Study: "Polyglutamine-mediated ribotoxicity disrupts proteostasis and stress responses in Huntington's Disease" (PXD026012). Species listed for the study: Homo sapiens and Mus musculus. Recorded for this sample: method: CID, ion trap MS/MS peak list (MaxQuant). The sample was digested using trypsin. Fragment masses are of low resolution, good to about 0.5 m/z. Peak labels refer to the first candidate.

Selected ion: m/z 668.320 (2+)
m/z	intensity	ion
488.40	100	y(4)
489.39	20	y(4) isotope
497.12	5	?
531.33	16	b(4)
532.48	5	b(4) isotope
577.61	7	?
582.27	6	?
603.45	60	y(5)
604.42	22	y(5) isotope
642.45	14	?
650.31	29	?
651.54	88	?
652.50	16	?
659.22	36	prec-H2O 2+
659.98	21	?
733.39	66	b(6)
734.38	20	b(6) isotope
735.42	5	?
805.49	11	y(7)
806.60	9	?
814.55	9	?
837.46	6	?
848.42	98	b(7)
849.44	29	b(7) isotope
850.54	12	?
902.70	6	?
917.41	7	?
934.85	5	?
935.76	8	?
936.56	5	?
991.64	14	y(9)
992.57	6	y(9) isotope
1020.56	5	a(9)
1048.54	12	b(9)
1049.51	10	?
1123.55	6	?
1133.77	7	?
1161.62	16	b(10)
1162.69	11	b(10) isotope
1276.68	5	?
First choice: (cam)-RMGESDDSILR
Posterior probability: 0.30
Next best: RM(cam)GESDDSILR 0.25; RMGE(cam)SDDSILR 0.10; something unlisted 0.35
These differ only in where the modification sits.
Precursor neutral mass: 1334.625 Da